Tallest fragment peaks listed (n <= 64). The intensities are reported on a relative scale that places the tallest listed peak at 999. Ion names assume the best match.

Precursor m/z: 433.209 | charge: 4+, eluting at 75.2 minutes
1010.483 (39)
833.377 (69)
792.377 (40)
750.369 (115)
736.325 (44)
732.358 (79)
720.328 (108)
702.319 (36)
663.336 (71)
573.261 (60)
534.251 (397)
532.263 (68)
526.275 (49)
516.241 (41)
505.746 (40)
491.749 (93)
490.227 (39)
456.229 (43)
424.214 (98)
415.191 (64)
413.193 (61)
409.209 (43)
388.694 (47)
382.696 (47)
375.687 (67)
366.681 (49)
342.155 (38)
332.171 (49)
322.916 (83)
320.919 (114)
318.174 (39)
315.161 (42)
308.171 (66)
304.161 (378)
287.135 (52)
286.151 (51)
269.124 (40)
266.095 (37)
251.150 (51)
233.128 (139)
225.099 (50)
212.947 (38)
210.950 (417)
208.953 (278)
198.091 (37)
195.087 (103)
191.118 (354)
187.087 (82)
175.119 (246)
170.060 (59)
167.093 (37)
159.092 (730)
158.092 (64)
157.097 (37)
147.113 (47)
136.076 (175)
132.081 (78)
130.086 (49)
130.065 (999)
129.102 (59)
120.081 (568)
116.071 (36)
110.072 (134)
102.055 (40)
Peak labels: y1 +R (175.119); y2 +E (304.161); y4 +TE (534.251); y5 +W (720.328); b4 (413.193); b5 +I (526.275); b6 +H (663.336); b6^2 (332.171); b7 +S (750.369); b7^2 (375.687); b8^2 +P (424.214); b9 +Y (1010.483); b9^2 (505.746); y1-17 (158.092); y2-18 (286.151); y2-17 (287.135); y3-18 (415.191); y4-18 (516.241); y5-18 (702.319); b7-18 (732.358); b7-18^2 (366.681); a2 (191.118); internal GH-28 (167.093); internal GH (195.087); internal HS (225.099); internal HI (251.150); internal GHI (308.171); internal FGH (342.155); E immonium (102.055); H immonium (110.072); F immonium (120.081); Y immonium (136.076); W immonium (159.092)
Candidate peptides:
* AFGHIHSPYWTEER: 99%
Elemental formula: C80H108N22O22; Monoisotopic mass: 1728.8009 Da; Matched intensity: 58%; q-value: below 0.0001; Observed mass: 1728.807 Da

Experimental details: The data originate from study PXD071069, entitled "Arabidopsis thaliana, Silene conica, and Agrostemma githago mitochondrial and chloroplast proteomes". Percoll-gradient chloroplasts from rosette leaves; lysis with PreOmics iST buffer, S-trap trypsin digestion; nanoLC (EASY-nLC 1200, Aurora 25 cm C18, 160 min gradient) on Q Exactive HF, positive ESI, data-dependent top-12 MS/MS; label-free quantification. Experimental condition: organism: Arabidopsis thaliana; strain: Col-0; material: purified chloroplasts from rosette leaves; time: about 9 weeks after sowing; medium: potting mix, short day (10 h light); extract: PreOmics iST lysis, S-trap tryptic digest. For digestion, trypsin was used. Instrument: Q Exactive HF (fragmentation by HCD).